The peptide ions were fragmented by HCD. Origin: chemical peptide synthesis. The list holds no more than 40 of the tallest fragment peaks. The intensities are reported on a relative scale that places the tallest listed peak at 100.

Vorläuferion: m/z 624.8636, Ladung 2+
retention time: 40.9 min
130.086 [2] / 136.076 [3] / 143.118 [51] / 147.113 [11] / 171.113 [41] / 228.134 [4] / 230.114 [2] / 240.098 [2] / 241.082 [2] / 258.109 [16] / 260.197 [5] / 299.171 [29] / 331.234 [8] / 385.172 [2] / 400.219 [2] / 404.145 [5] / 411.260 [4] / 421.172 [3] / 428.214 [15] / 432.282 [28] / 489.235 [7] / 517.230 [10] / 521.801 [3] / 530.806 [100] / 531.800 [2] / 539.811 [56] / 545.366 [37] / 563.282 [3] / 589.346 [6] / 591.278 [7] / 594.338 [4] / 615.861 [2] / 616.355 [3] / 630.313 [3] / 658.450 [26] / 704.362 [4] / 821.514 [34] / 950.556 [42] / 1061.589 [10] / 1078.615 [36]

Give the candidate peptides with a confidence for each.
AVQEYIITAIK
Certainty: high

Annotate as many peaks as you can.
147.113 = y1, 260.197 = y2, 331.234 = y3, 432.282 = y4, 545.366 = y5, 658.450 = y6, 821.514 = y7, 411.260 = y7^2, 950.556 = y8, 1078.615 = y9, 539.811 = y9^2, 589.346 = y10^2, 171.113 = b2, 299.171 = b3, 428.214 = b4, 591.278 = b5, 704.362 = b6, 130.086 = y1-NH3, 1061.589 = y9-NH3, 530.806 = y9-H2O^2, 143.118 = a2, 400.219 = a4, 563.282 = a5, 615.861 = precursor-H2O^2, 616.355 = precursor-NH3^2, 228.134 = int VQ, 230.114 = int QE-CO, 240.098 = int QE-H2O, 258.109 = int QE, 421.172 = int QEY, 136.076 = imm Y

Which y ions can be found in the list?
y1, y2, y3, y4, y5, y6, y7, y8, y9 and y10.

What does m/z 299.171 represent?
Peak m/z 299.171 -> b3: the first 3 residues (AVQ), charge 1+.

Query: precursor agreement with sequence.
Taking 624.8635 as the calculated m/z, the error equals +0.1 ppm.